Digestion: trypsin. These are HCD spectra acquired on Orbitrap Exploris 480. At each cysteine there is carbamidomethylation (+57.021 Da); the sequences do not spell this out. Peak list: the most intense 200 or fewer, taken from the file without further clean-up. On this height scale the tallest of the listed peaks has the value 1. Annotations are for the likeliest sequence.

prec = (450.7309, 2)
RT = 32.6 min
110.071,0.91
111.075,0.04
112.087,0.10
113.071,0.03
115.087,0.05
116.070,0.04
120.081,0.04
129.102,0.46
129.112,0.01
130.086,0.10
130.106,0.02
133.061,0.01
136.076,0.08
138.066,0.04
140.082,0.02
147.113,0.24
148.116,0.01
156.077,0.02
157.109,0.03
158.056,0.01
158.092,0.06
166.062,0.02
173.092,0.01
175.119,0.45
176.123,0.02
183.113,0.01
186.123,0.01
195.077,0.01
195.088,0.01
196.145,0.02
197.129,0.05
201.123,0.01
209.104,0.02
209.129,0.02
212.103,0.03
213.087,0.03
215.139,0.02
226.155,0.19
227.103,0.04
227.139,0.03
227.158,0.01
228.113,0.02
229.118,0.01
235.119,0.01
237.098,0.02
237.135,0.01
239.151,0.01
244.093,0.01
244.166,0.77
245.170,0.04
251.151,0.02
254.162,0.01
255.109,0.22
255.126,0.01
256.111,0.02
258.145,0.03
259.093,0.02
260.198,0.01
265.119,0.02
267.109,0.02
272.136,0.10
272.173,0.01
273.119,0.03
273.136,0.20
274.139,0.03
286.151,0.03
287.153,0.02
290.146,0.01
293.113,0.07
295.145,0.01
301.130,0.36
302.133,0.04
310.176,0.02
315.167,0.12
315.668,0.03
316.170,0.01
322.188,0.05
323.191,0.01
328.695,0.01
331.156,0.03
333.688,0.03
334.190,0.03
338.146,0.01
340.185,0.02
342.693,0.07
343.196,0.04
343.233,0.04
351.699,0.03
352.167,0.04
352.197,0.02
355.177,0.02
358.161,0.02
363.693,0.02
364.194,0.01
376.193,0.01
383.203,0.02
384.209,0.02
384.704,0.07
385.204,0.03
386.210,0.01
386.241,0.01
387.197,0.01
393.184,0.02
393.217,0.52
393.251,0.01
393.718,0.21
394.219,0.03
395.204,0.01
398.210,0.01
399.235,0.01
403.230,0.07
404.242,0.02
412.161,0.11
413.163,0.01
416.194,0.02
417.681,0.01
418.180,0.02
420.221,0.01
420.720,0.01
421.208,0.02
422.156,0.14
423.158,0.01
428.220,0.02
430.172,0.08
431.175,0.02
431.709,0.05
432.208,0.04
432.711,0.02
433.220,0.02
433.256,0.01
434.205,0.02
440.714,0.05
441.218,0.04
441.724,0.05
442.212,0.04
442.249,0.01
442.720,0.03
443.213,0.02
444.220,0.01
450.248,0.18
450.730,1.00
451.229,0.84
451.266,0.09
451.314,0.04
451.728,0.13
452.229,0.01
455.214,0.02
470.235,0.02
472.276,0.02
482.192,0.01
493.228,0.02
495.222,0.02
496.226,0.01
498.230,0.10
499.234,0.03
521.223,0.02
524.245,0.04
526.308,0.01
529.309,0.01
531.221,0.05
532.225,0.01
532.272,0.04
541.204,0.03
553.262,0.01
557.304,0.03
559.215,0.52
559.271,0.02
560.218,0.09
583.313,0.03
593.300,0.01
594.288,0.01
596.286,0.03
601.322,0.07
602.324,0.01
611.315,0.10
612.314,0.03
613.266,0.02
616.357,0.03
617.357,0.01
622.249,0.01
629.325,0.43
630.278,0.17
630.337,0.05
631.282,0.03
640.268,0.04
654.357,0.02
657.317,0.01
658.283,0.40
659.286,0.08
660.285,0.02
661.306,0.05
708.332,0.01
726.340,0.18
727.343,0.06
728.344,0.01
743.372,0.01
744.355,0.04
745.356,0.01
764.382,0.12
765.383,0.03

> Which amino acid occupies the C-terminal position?
R = arginine.

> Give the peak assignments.
112.087 (R-17 immonium), 129.112 (R immonium), 157.109 (y1-18), 158.092 (y1-17), 175.119 (y1), 176.123 (y1 iso1), 255.109 (b2-17), 256.111 (b2-17 iso1), 272.136 (b2), 273.119 (y2-17), 290.146 (y2), 315.167 (y5^2), 315.668 (y5^2 iso1), 316.170 (y5^2 iso2), 340.185 (internal PEI), 358.161 (internal EID), 383.203 (internal RPE), 384.209 (y6-18^2), 384.704 (y6-17^2), 385.204 (y6-17^2 iso1), 393.217 (y6^2), 393.718 (y6^2 iso1), 394.219 (y6^2 iso2), 403.230 (y3), 441.724 (prec-18^2), 450.730 (prec^2), 451.229 (prec^2 iso1), 451.728 (prec^2 iso2), 452.229 (prec^2 iso3), 455.214 (internal PEID), 470.235 (a4), 498.230 (b4), 499.234 (b4 iso1), 532.272 (y4), 593.300 (b5-18), 594.288 (b5-17), 611.315 (b5), 612.314 (b5 iso1), 629.325 (y5), 708.332 (b6-18), 726.340 (b6), 727.343 (b6 iso1), 728.344 (b6 iso2)

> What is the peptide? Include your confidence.
DRPEIDR
Confidence in the match: secure, 99%
Other possibilities: none close

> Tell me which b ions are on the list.
b2, b4, b5 and b6.

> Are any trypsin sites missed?
Zero missed sites.

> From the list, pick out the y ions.
y1, y2, y3, y4, y5 and y6.